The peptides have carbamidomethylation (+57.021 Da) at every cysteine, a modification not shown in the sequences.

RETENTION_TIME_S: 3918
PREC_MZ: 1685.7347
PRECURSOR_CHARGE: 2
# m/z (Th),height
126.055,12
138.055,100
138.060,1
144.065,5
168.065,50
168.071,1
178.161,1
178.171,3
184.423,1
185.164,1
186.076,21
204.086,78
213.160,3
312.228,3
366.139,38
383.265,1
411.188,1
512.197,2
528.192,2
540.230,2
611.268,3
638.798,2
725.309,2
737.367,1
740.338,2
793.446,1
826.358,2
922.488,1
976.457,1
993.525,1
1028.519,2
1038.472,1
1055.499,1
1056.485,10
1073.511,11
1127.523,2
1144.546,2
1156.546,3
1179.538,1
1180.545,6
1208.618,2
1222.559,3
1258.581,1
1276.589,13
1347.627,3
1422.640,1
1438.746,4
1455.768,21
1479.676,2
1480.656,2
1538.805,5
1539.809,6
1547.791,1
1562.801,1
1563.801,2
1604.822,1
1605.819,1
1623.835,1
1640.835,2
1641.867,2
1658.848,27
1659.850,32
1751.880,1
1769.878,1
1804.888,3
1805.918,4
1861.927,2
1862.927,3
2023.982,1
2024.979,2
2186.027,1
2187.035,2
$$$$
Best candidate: VLVAPPSEEANTTK with an N-glycan of about 1915 Da, composition not settled, probable
Measured neutral mass: 3369.455 Da
Ions assigned:
- 976.457: y9
- 1073.511: y10
- 1144.546: y11
- 213.160: b2
- 312.228: b3
- 383.265: b4
- 793.446: b8
- 922.488: b9
- 993.525: b10
- 1208.618: b12
- 1055.499: y10-18
- 1056.485: y10-17
- 1127.523: y11-17
- 185.164: a2
- 138.055: HexNAc fragment oxonium
- 144.065: HexNAc fragment oxonium
- 168.065: HexNAc-2H2O oxonium
- 186.076: HexNAc-H2O oxonium
- 204.086: HexNAc oxonium
- 366.139: HexHexNAc oxonium
- 512.197: HexHexNAcFuc oxonium
- 528.192: Hex2HexNAc oxonium
- 1455.768: Y0
- 1658.848: Y1
- 1861.927: Y2
- 2023.982: Y3
- 2186.027: Y4
- 411.188: int. PPSE
- 540.230: int. PPSEE
- 611.268: int. PPSEEA
- 1659.850: Y1 M+1
- 1862.927: Y2 M+1
- 2024.979: Y3 M+1
- 2187.035: Y4 M+1

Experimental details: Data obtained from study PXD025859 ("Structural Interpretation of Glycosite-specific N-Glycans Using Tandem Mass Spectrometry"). Conditions of this sample: organism: Mus musculus; material: brain; treatment: untreated; extract: C18 desalting, MAX then HILIC glycopeptide enrichment. Digest: trypsin. The instrument was Orbitrap Fusion Lumos, and the fragmentation method was HCD.